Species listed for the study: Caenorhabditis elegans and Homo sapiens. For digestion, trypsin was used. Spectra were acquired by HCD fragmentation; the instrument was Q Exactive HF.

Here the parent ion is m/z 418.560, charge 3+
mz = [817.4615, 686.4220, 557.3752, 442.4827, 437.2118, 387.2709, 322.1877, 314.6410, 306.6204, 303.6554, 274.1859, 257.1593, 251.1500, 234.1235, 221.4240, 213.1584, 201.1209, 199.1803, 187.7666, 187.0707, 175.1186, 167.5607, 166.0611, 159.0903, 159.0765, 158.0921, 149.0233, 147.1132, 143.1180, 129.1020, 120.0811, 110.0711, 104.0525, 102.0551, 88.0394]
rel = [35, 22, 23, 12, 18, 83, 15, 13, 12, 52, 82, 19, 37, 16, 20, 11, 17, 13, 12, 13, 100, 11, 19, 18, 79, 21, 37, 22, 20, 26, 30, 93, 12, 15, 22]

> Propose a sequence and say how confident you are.
DALHMEGLIVR, 99%

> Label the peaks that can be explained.
88.0394 a1, 102.0551 imm E, 104.0525 imm M, 110.0711 imm H, 158.0921 y1-NH3, 159.0765 a2, 175.1186 y1, 187.0707 b2, 213.1584 int. IV, 251.1500 int. LH, 257.1593 y2-NH3, 274.1859 y2, 322.1877 int. ALH, 387.2709 y3, 437.2118 b4, 557.3752 y5, 686.4220 y6, 817.4615 y7

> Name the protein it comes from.
Protein fem-1 homolog B (FEM1B, Q9UK73, Homo sapiens), residues 322 to 332.

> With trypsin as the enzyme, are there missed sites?
Missed cleavages: none.

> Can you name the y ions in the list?
y1, y2, y3, y5, y6 and y7.